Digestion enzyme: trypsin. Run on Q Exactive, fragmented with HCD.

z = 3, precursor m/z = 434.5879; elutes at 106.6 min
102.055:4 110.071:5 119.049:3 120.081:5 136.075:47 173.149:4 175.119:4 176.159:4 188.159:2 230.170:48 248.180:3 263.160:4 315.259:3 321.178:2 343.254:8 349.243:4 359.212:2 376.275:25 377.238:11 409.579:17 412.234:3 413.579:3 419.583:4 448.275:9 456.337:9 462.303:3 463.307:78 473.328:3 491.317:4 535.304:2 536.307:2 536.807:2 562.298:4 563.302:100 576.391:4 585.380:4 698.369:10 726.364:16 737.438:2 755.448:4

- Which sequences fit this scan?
  (tmt)-FADYISK(tmt) [98%]

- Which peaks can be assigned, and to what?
  120.08 [immonium F]; 136.08 [immonium Y]; 230.17 [cleaved tag]; 349.24 [a1]; 376.28 [y1]; 377.24 [b1]; 448.28 [b2]; 463.31 [y2]; 535.30 [a3]; 563.30 [b3]; 576.39 [y3]; 698.37 [a4]; 726.36 [b4]

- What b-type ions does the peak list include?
  b1, b2, b3 and b4.

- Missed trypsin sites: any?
  None present.

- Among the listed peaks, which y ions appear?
  y1, y2 and y3.